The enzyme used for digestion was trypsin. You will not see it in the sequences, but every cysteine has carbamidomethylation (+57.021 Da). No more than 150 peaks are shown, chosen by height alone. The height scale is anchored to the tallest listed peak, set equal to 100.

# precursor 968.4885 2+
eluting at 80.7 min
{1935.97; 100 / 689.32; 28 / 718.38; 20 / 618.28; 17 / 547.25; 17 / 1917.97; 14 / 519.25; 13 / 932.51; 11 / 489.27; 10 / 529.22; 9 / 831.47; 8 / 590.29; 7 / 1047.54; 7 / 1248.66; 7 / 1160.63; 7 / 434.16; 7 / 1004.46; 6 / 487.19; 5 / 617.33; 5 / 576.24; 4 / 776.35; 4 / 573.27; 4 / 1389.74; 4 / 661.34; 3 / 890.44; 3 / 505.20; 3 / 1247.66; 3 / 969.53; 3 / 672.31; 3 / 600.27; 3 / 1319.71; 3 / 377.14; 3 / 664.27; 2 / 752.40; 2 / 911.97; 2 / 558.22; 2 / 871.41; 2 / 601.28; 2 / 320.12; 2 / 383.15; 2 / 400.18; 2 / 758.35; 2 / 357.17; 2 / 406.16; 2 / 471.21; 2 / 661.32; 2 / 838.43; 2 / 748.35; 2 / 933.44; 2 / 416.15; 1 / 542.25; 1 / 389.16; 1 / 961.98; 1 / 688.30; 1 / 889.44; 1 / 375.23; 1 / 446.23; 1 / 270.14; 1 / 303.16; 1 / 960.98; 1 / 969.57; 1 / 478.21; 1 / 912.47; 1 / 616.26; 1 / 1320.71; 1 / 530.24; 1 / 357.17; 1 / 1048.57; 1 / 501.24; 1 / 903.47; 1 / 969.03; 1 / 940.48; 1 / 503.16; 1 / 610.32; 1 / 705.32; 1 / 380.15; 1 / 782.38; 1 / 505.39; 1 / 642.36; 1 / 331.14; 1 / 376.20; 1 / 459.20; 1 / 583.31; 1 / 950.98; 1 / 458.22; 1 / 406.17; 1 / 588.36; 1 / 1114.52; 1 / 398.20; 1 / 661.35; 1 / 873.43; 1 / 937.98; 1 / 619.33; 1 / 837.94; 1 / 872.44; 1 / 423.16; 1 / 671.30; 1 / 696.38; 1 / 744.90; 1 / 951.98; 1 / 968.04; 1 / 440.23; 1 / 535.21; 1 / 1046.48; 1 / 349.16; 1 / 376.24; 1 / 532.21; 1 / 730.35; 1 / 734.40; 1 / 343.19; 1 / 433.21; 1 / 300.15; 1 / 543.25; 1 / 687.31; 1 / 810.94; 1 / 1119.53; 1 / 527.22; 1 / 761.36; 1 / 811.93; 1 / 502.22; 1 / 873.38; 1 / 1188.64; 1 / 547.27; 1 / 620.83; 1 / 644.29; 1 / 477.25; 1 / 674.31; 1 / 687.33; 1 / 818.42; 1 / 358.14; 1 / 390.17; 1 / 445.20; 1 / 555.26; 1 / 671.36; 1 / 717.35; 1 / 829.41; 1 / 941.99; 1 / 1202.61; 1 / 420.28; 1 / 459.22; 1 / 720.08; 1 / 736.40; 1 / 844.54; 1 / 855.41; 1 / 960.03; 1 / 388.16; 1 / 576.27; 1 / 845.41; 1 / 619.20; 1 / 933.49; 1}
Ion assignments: 375.23 -> y3+, 489.27 -> y4+, 617.33 -> y5+, 718.38 -> y6+, 831.47 -> y7+, 932.51 -> y8+, 1047.54 -> y9+, 1160.63 -> y10+, 1247.66 -> y11+, 1389.74 -> y13+, 837.94 -> y16++, 434.16 -> b5+, 547.25 -> b6+, 618.28 -> b7+, 689.32 -> b8+, 776.35 -> b9+, 889.44 -> b10+, 1004.46 -> b11+, 829.41 -> y16-NH3++, 416.15 -> b5-H2O+, 600.27 -> b7-H2O+, 671.30 -> b8-H2O+, 758.35 -> b9-H2O+, 871.41 -> b10-H2O+, 406.17 -> a5+, 590.29 -> a7+, 1935.97 -> precursor+, 357.17 -> int(GDIA), 377.14 -> int(GFGD), 445.20 -> int(TQNT), 601.28 -> b7-H2O+ isotope
Best match: GGFGDIAASLDTLTQNTVR
Confidence: firm
Modifications: none
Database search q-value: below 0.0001
Measured neutral mass: 1934.962 Da
Order not fixed by the main ion series: G1-F3, G4-D5, T17-R19